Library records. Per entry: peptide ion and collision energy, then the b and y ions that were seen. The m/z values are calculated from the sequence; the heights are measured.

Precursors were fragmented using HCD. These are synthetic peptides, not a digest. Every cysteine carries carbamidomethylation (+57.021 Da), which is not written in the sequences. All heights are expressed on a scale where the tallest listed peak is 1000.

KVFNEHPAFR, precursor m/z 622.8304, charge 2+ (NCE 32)
(175.119, 342) [y1];
(228.171, 118) [b2];
(375.239, 79) [b3];
(435.714, 92) [y7^2];
(490.277, 855) [y4];
(509.249, 553) [y8^2];
(558.783, 132) [y9^2];
(618.325, 79) [b5];
(627.336, 487) [y5];
(755.383, 171) [b6];
(756.379, 329) [y6];
(870.422, 448) [y7];
(1017.490, 1000) [y8];
(1116.558, 303) [y9]

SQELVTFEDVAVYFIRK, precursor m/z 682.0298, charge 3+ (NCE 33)
(147.113, 150) [y1];
(216.098, 1000) [b2];
(282.187, 30) [y4^2];
(303.214, 90) [y2];
(345.140, 510) [b3];
(363.719, 30) [y5^2];
(413.253, 30) [y6^2];
(416.298, 70) [y3];
(448.771, 20) [y7^2];
(458.225, 150) [b4];
(498.305, 30) [y8^2];
(555.819, 50) [y9^2];
(557.293, 40) [b5];
(563.366, 230) [y4];
(620.340, 50) [y10^2];
(693.874, 160) [y11^2];
(726.430, 480) [y5];
(744.398, 440) [y12^2];
(793.932, 280) [y13^2];
(825.498, 310) [y6];
(850.475, 120) [y14^2];
(896.535, 520) [y7];
(914.996, 170) [y15^2];
(995.604, 150) [y8];
(1110.631, 250) [y9];
(1239.673, 250) [y10];
(1386.742, 140) [y11];
(1487.789, 160) [y12];
(1586.858, 30) [y13]

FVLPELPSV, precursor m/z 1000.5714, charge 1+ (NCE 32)
(205.118, 80) [y2];
(247.144, 400) [b2];
(302.171, 1000) [y3];
(360.228, 250) [b3];
(415.255, 290) [y4];
(457.281, 70) [b4];
(586.324, 490) [b5];
(641.350, 410) [y6];
(699.408, 230) [b6];
(754.435, 80) [y7];
(796.460, 260) [b7];
(883.492, 60) [b8]

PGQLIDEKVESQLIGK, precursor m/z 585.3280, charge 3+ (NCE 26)
(155.081, 111) [b2];
(204.134, 333) [y2];
(283.140, 333) [b3];
(396.224, 222) [b4];
(490.774, 111) [b9^2];
(501.303, 111) [y9^2];
(509.308, 222) [b5];
(565.824, 1000) [y10^2];
(623.338, 222) [y11^2];
(624.335, 556) [b6];
(645.393, 222) [y6];
(679.880, 444) [y12^2];
(719.383, 111) [b13^2];
(736.422, 556) [y13^2];
(774.436, 444) [y7];
(800.451, 333) [y14^2];
(828.962, 889) [y15^2];
(873.504, 333) [y8];
(881.473, 111) [b8]

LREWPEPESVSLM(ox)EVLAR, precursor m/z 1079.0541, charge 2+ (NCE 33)
(175.119, 673) [y1];
(246.156, 102) [y2];
(270.192, 122) [b2];
(359.240, 112) [y3];
(399.235, 357) [b3];
(458.309, 490) [y4];
(585.314, 245) [b4];
(655.822, 92) [b11^2];
(811.410, 1000) [b6];
(850.403, 102) [b14^2];
(1022.512, 143) [y17^2];
(1037.505, 245) [b8];
(1223.605, 163) [b10];
(1346.698, 224) [y12];
(1423.722, 112) [b12];
(1572.794, 194) [y14]

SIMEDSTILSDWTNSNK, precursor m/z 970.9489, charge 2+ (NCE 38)
(147.113, 110) [y1];
(201.123, 1000) [b2];
(261.156, 230) [y2];
(332.164, 210) [b3];
(348.188, 400) [y3];
(461.206, 100) [b4];
(462.231, 530) [y4];
(563.278, 640) [y5];
(576.233, 150) [b5];
(749.358, 530) [y6];
(864.385, 210) [y7];
(951.417, 490) [y8];
(1064.501, 490) [y9];
(1177.585, 150) [y10];
(1278.632, 40) [y11];
(1480.691, 30) [y13]

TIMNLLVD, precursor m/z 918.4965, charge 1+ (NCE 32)
(215.139, 520) [b2];
(346.180, 160) [b3];
(460.222, 520) [b4];
(573.307, 1000) [b5];
(686.391, 170) [b6]

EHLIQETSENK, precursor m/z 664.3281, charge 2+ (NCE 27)
(147.113, 90) [y1];
(261.156, 270) [y2];
(267.109, 1000) [b2];
(380.193, 830) [b3];
(390.198, 50) [y3];
(477.230, 140) [y4];
(493.277, 200) [b4];
(578.278, 190) [y5];
(599.807, 300) [y10^2];
(621.336, 80) [b5];
(707.321, 240) [y6];
(750.378, 60) [b6];
(835.379, 520) [y7];
(851.426, 30) [b7];
(938.458, 10) [b8];
(948.463, 570) [y8];
(1061.547, 570) [y9];
(1067.500, 40) [b9];
(1181.543, 20) [b10]